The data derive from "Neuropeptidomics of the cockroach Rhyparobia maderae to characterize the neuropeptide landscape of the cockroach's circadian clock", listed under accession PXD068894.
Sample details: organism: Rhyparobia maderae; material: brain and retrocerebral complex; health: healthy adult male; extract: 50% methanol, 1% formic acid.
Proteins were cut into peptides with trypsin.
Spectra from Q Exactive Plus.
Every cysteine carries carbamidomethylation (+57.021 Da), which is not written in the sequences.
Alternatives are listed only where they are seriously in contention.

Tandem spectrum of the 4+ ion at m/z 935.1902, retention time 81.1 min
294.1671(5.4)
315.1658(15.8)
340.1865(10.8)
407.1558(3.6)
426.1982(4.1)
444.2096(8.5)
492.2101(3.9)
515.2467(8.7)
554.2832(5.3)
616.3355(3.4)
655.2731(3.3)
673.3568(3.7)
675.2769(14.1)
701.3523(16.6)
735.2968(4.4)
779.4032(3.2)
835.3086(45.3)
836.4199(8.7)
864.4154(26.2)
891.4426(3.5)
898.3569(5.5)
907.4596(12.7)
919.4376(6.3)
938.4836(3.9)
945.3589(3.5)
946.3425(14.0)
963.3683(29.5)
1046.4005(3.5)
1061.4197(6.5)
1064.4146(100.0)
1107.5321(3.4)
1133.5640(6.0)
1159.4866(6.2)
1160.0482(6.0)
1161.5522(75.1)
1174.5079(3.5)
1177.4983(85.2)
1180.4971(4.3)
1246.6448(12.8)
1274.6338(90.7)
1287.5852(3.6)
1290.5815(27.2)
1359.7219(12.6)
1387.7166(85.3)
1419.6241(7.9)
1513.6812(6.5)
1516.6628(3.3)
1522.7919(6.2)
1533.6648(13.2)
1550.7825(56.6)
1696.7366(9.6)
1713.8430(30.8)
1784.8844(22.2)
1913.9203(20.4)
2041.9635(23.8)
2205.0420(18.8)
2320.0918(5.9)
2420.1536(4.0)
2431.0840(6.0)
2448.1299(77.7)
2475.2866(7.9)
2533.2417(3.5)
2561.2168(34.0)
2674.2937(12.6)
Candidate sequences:
1. RHPYFYAPELLYYAEQYNEILTQCCAEAD(-h2o)K	strong
Mods: dehydration on D29 | Bond coverage: 23 of 29 | Precursor neutral mass: 3736.732 Da | Order not fixed by the main ion series: R1-H2, P3-Y4, A7-E9, A28-K30
Peak annotations: [(315.1658, "y3"), (444.2096, "y4"), (515.2467, "y5"), (675.2769, "y6"), (835.3086, "y7"), (963.3683, "y8"), (1064.4146, "y9"), (1177.4983, "y10"), (1290.5815, "y11"), (1419.6241, "y12"), (1533.6648, "y13"), (1696.7366, "y14"), (294.1671, "b2"), (554.2832, "b4"), (701.3523, "b5"), (864.4154, "b6"), (1161.5522, "b9"), (1274.6338, "b10"), (1387.7166, "b11"), (1550.7825, "b12"), (1713.8430, "b13"), (1784.8844, "b14"), (1913.9203, "b15"), (2205.0420, "b17"), (1160.0482, "b18++"), (2448.1299, "b19"), (2561.2168, "b20"), (2674.2937, "b21"), (426.1982, "y4-H2O"), (945.3589, "y8-H2O"), (946.3425, "y8-NH3"), (1046.4005, "y9-H2O"), (1159.4866, "y10-H2O"), (2431.0840, "b19-NH3"), (673.3568, "a5"), (836.4199, "a6"), (1246.6448, "a10"), (1359.7219, "a11"), (1522.7919, "a12"), (340.1865, "internal PEL"), (407.1558, "internal YNE"), (492.2101, "internal YAEQ"), (616.3355, "internal PELLY"), (779.4032, "internal PELLYY")]